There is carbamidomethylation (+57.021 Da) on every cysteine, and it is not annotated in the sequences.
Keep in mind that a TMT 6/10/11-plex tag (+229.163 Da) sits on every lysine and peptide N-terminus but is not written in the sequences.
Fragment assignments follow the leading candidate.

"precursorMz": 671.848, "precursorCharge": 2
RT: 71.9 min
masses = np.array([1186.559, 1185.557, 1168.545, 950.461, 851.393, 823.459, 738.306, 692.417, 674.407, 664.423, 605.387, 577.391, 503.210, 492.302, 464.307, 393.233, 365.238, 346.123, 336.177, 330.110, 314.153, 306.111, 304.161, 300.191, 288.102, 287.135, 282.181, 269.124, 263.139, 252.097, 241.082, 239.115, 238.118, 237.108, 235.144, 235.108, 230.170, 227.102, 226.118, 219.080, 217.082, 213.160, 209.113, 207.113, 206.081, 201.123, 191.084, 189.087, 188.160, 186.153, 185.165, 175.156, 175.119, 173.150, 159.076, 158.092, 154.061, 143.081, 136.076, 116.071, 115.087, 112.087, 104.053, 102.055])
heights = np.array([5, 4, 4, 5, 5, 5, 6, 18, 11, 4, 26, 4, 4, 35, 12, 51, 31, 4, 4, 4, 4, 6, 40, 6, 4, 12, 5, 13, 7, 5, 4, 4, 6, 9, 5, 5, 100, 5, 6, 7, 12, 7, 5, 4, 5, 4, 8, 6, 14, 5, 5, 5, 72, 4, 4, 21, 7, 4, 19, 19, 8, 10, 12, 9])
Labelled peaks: y1+ at 175.119; y2+ at 304.161; y6+ at 738.306; y7+ at 851.393; y8+ at 950.461; b1+ at 393.233; b2+ at 492.302; b3+ at 605.387; b4+ at 692.417; b5+ at 823.459; y1-NH3+ at 158.092; y2-NH3+ at 287.135; y4-NH3+ at 503.210; b4-H2O+ at 674.407; a1+ at 365.238; a2+ at 464.307; a3+ at 577.391; a4+ at 664.423; internal VL-CO at 185.165; internal SE-CO at 189.087; internal SM-CO at 191.084; internal LS at 201.123; internal VL at 213.160; internal SE at 217.082; internal SM at 219.080; internal VLS-H2O at 282.181; internal SMS-H2O at 288.102; internal VLS at 300.191; internal SMS at 306.111; internal SEE at 346.123; E immonium at 102.055; M immonium at 104.053; R-NH3 immonium at 112.087; Y immonium at 136.076; intact tag at 230.170
Possible sequences:
1. YVLSMSEER | 99%
PTMs: only the fixed ones | Explained intensity: 77% | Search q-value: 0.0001 | Organism: Homo sapiens | Precursor neutral mass: 1341.681 Da | Order taken from the database: S6-E7

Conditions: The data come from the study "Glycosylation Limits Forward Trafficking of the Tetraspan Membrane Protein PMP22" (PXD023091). The sample analysed here came from Homo sapiens. Sample details: strain: HEK293; material: cell lysate; treatment: anti-myc co-immunoprecipitation (PMP22 bait); extract: anti-myc immunoprecipitate; method: TMT 6-plex, MudPIT LC-MS/MS. The proteins underwent trypsin digestion. The experiment used HCD for fragmentation.